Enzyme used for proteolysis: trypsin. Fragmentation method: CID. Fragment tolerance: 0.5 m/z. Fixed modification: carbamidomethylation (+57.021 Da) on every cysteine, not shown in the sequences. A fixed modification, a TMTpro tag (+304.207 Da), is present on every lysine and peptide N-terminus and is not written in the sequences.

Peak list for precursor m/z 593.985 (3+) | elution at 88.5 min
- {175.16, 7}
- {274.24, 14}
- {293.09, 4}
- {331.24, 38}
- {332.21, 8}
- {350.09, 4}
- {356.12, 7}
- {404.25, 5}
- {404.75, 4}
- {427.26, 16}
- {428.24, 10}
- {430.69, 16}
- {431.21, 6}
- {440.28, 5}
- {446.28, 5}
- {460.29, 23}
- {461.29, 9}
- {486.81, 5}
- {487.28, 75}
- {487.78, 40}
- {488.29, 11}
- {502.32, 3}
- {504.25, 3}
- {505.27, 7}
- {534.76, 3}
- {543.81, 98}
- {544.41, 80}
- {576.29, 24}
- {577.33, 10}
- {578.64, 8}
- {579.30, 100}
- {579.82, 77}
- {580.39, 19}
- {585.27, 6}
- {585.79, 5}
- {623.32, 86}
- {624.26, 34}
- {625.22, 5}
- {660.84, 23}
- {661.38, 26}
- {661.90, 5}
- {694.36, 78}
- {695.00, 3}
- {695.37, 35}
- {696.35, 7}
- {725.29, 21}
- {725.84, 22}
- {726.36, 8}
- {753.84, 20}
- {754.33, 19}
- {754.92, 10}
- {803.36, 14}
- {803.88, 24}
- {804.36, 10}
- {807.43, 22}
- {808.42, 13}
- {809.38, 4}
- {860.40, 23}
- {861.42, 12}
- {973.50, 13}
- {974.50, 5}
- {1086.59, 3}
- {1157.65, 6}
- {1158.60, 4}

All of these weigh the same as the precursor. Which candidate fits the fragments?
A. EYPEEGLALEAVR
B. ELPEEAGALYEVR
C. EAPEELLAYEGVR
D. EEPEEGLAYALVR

Candidate C, EAPEELLAYEGVR.

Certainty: 99%
Fragment ions:
mz,ion
175.16,y1
274.24,y2
331.24,y3
404.25,y7^2
430.69,b5^2
460.29,y4
461.29,y4+i
487.28,b6^2 or b2-H2O
505.27,b2
534.76,b7-H2O^2
543.81,b7^2
579.30,b8^2
623.32,y5
624.26,y5+i
660.84,b9^2
694.36,y6
725.84,b10^2
753.84,b11^2
803.88,b12^2
807.43,y7
808.42,y7+i
860.40,b5
861.42,b5+i
973.50,b6
974.50,b6+i
1086.59,b7
1157.65,b8
1158.60,b8+i